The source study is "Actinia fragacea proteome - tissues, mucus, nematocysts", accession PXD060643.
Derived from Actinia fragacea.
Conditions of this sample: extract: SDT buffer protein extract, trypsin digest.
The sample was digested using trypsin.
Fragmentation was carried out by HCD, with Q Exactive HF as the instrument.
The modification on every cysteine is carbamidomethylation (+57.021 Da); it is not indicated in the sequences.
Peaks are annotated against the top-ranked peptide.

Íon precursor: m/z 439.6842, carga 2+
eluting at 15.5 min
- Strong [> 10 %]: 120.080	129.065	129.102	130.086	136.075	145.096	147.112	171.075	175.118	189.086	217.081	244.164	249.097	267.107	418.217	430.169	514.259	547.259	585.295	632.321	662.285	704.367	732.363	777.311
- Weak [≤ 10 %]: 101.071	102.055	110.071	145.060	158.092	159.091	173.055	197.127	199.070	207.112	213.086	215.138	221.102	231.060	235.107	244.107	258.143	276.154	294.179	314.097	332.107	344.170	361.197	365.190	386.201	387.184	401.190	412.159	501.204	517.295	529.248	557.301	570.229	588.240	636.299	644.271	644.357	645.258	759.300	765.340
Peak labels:
ion	m/z
E immonium	102.055
y(1)-NH3	158.092
W immonium	159.091
y(1)	175.118
a(2)	189.086
b(2)-H2O	199.070
b(2)	217.081
int DD	231.060
int GW	244.107
b(3)-H2O	314.097
b(3)	332.107
y(2)-NH3	344.170
y(2)	361.197
y(3)-NH3	401.190
y(3)	418.217
y(4)-H2O	529.248
y(4)	547.259
y(5)-H2O	644.271
y(5)-NH3	645.258
y(5)	662.285
y(6)-H2O	759.300
y(6)	777.311
Candidates:
#1 TDDEGWR	secure
Monoisotopic mass: 877.3566 Da
Error: -3.1 ppm
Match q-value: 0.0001